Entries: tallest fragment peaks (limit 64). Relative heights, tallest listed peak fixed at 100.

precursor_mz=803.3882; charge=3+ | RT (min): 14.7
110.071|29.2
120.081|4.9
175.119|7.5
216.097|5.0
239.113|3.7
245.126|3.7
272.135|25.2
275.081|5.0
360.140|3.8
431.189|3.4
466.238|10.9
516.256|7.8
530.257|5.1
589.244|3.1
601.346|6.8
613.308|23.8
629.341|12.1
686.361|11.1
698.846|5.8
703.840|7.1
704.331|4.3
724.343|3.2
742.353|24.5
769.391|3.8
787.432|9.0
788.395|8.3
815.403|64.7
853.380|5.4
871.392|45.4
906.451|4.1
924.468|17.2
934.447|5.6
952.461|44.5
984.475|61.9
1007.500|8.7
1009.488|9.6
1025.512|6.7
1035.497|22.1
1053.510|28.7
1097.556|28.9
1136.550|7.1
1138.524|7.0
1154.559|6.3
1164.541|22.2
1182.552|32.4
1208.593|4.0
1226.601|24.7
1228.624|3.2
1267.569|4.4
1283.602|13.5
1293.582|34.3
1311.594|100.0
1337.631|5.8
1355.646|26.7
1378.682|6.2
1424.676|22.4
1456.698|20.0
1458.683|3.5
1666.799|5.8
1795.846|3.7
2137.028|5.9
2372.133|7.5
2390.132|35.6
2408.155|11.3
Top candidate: RDPFIGEHTEEILEEFGFSR
Match confidence: 99%
Molecular formula: C108H158N28O35
Precursor error: -0.7 ppm
Measured neutral mass: 2407.143 Da
Stretches of unproven order: R1-D2, P3-F4, G17-S19
Annotation: 110.07 is immonium H, 120.08 is immonium F, 175.12 is y1+, 239.11 is int. HT, 245.13 is y2-NH3+, 272.14 is b2+, 360.14 is int. TEE, 466.24 is y4+, 516.26 is b4+, 601.35 is a5+, 613.31 is y5+, 629.34 is b5+, 686.36 is b6+, 703.84 is b12-H2O++, 704.33 is b12-NH3++, 724.34 is y6-H2O+, 742.35 is y6+, 769.39 is b13++, 815.40 is b7+, 853.38 is y7-H2O+, 871.39 is y7+, 924.47 is a8+, 934.45 is b8-H2O+, 952.46 is b8+, 984.48 is y8+, 1025.51 is a9+, 1035.50 is b9-H2O+, 1053.51 is b9+, 1097.56 is y9+, 1154.56 is a10+, 1164.54 is b10-H2O+, 1182.55 is b10+, 1208.59 is y10-H2O+, 1226.60 is y10+, 1283.60 is a11+, 1293.58 is b11-H2O+, 1311.59 is b11+, 1337.63 is y11-H2O+, 1355.65 is y11+, 1424.68 is b12+, 1456.70 is y12+, 1666.80 is b14+, 1795.85 is b15+, 2137.03 is y18+, 2408.16 is prec+

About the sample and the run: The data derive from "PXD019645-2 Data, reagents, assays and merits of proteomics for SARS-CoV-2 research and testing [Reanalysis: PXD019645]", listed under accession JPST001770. The study provides deep-scale proteomes of cell lines used in SARS-CoV-2 research (Calu-3, Caco-2, ACE2-transfected A549 and Vero E6) and follows proteome changes in Vero E6 cells on viral infection. It also builds spectral libraries for DIA and PRM assays of SARS-CoV-2 proteins. Protein cleavage by trypsin. Which instrument? Orbitrap Fusion Lumos.